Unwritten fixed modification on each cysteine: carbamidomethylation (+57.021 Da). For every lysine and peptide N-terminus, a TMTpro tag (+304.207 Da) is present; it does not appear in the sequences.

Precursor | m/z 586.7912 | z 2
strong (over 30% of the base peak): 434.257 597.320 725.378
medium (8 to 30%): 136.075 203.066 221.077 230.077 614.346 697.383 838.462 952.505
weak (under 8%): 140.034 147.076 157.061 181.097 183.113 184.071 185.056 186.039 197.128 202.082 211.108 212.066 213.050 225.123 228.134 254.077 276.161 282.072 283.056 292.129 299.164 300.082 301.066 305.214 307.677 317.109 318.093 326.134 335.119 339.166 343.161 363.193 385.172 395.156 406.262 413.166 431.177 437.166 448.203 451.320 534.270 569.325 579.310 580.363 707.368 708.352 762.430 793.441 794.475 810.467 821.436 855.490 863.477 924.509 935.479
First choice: EYQLNDS
Confidence: 98%
Other contenders: -
Mods: only the fixed ones; Chemical formula: C44[13C]7H78N10[15N]2O19; Monoisotopic mass: 1171.5682 Da; Intensity explained: 80%; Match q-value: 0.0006; Neutral mass: 1171.568 Da; Cleavage: one end was not made by the enzyme; Order not fixed by the main ion series: D6-S7
Fragment matches: y2 (221.077); y3 (335.119); y4 (448.203); b1 (434.257); b2 (597.320); b3 (725.378); b4 (838.462); b5 (952.505); y2-H2O (203.066); y3-H2O (317.109); y3-NH3 (318.093); y4-NH3 (431.177); b2-H2O (579.310); b3-H2O (707.368); b3-NH3 (708.352); b4-NH3 (821.436); b5-NH3 (935.479); a1 (406.262); a2 (569.325); a3 (697.383); a4 (810.467); a5 (924.509); int. ND-CO (202.082); int. LN (228.134); int. ND (230.077); int. YQ (292.129); int. LND (343.161); imm(Y) (136.075); tag ion (305.214)

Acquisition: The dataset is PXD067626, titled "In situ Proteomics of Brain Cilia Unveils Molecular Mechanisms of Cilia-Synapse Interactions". Sample: Mus musculus. Sample conditions: extract: streptavidin-enriched biotinylated proteins; fraction: fraction 1. The peptides result from digestion with trypsin. How were the ions fragmented? By HCD.